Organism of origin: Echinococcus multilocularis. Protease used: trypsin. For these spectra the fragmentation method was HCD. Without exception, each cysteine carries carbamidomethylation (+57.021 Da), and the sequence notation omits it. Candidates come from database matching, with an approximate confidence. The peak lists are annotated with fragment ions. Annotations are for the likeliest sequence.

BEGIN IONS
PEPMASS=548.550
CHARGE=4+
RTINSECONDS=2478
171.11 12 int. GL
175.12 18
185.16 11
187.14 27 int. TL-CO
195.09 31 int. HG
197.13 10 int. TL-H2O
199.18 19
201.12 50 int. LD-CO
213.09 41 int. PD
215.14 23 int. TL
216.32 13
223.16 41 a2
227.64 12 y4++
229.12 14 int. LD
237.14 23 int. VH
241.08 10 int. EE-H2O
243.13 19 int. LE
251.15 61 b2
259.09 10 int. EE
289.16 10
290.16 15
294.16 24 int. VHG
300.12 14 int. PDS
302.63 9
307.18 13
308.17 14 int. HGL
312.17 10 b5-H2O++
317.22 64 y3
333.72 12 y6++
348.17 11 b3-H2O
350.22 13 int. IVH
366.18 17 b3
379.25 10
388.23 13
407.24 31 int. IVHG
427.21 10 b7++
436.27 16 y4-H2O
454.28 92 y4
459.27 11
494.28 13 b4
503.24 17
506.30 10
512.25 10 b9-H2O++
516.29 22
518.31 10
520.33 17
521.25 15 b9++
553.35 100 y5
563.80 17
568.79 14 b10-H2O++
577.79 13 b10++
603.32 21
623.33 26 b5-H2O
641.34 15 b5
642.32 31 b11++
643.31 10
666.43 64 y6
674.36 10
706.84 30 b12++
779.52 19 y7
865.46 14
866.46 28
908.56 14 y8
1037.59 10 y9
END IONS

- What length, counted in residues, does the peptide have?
  A total of 19 residues.

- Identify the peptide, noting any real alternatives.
  HLDKFPDSTLEELIVHGLK (firm, 99%)